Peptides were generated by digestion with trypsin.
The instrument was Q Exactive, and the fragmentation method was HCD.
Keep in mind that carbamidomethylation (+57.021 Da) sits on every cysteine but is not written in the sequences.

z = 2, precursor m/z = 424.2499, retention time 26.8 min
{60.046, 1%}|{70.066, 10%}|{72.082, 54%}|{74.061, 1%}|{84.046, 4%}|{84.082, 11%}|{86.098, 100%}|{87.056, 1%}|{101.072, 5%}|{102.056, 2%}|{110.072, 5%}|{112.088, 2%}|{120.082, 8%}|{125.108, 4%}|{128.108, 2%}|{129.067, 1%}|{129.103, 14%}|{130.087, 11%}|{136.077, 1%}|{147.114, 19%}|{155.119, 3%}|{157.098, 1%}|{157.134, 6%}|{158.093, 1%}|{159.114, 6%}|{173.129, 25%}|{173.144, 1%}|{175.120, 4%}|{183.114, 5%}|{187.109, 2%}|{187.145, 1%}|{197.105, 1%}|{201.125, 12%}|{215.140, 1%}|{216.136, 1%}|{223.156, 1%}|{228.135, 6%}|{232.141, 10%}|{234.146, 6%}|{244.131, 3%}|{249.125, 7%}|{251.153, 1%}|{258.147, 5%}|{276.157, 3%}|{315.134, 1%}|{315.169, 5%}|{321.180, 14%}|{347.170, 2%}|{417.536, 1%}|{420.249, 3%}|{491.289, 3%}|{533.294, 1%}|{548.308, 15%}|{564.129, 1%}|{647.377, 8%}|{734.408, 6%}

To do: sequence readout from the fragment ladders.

For the precursor at m/z 424.2499 in charge state 2+, the neutral mass is 846.485 Da.

y ions, from the C-terminus, starting at water plus a proton (19.018):
y1 147.114: +128.096 = K
y2 234.146: +87.032 = S
y3 321.180: +87.034 = S
y4 420.249: +99.069 = V
y5 491.289: +71.040 = A
y6 548.308: +57.019 = G
y7 647.377: +99.069 = V
y8 734.408: +87.031 = S
MH+ - last y ion: 113.08 = L/I

Sequence matched: LSVGAVSSK (theoretical mass 846.481 Da). Note that the steps do not separate L from I.

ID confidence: very strong
Peak assignments: 60.05 is S immonium | 72.08 is V immonium | 84.08 is K-NH3 immonium | 86.10 is L/I immonium | 101.07 is int(GA-CO) | 129.07 is int(GA) | 129.10 is y(1)-H2O | 130.09 is y(1)-NH3 | 147.11 is y(1) | 157.10 is int(VG) | 159.11 is int(SV-CO) | 173.13 is a(2) | 183.11 is b(2)-H2O | 187.11 is int(SV) | 201.13 is b(2) | 216.14 is y(2)-H2O | 228.14 is int(VGA) | 234.15 is y(2) | 244.13 is int(SVG) | 258.15 is int(AVS) | 315.17 is int(SVGA) | 321.18 is y(3) | 420.25 is y(4) | 491.29 is y(5) | 548.31 is y(6) | 647.38 is y(7) | 734.41 is y(8)